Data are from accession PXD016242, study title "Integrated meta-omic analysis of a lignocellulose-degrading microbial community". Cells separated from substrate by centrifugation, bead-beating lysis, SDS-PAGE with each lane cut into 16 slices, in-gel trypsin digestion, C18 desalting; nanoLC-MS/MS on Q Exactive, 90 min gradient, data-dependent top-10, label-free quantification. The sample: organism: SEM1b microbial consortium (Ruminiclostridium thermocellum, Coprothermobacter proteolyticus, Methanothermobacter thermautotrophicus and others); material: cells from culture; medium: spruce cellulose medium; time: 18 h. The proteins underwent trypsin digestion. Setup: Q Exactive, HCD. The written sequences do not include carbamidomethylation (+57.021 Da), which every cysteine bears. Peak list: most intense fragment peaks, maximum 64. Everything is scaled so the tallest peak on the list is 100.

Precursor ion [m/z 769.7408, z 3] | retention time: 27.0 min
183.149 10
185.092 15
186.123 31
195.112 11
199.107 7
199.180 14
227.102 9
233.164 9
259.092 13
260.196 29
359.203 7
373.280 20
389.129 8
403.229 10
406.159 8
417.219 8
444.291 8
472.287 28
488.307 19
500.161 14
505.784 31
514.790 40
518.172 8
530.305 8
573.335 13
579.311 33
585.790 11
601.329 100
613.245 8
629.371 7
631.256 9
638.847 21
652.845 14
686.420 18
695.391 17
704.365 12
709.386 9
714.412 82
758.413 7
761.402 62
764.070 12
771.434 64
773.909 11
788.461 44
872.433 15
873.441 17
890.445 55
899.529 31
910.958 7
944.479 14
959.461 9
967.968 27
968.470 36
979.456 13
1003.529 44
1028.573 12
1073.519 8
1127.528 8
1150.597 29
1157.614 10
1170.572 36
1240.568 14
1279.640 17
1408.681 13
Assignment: RTTIEIGKEEFLEGTDDLLK
Match probability: 99%
Not ruled out: none close
Modified residues: none
Elemental formula: C101H167N25O36
Matched intensity: 73%
Bonds covered: 14 of 19
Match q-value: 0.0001
From protein: Trigger factor (tig, B5Y8Q5)
Protein's organism: Coprothermobacter proteolyticus
Residues the ladder does not order: R1-T3, G14-D16, L19-K20
Annotation: b5 601.329, b6 714.412, b7 771.434, y7 761.402, y8 890.445, y9 1003.529, b9++ 514.790, b17++ isotope 968.470, b10++ 579.311, b9-H2O++ 505.784, internal-GK 186.123, b8 899.529, y10 1150.597, y2 260.196, b4 472.287, b17++ 967.968, y3 373.280, y4 488.307, a6 686.420, y11 1279.640, y8-H2O isotope 873.441, y8-H2O 872.433, b11++ 652.845, y12 1408.681, a5 573.335, internal-EE 259.092, prec-NH3+++ 764.070, b9 1028.573, b13++ 773.909, b10 1157.614, b12++ 709.386, b17-NH3++ 959.461, internal-EEF 406.159, internal-GTDD 389.129, a4 444.291, b3 359.203